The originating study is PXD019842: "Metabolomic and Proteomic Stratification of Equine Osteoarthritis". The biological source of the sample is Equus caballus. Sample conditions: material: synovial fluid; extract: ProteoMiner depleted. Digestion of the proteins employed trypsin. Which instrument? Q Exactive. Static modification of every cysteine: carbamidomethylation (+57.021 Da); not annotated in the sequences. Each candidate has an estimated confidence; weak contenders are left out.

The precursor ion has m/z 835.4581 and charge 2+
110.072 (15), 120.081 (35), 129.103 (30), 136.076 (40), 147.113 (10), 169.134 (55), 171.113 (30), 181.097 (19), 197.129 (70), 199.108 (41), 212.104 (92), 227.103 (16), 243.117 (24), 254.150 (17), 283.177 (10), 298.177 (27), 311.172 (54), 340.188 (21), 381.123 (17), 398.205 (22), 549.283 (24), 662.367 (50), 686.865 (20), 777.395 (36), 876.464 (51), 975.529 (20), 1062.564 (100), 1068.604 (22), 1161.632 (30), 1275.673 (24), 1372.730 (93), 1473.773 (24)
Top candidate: VPTPNVSVVDLTCRL
Confidence: 99%
Other possibilities: none found
Molecular formula: C72H124N20O23S | Monoisotopic mass: 1668.8869 Da | Error: +8.8 ppm | Bond coverage: 10 of 14 | Peptide ends: one end was not made by the enzyme | Order not shown by the fragments: V1-P2, T12-L15
What each peak is:
549.283 y_4
662.367 y_5
777.395 y_6
876.464 y_7
975.529 y_8
1062.564 y_9
1161.632 y_10
1275.673 y_11
1372.730 y_12
686.865 y_12++
1473.773 y_13
197.129 b_2
298.177 b_3
169.134 a_2
171.113 internal PT-CO
181.097 internal PT-H2O
199.108 internal PT
212.104 internal PN
311.172 internal PNV
398.205 internal PNVS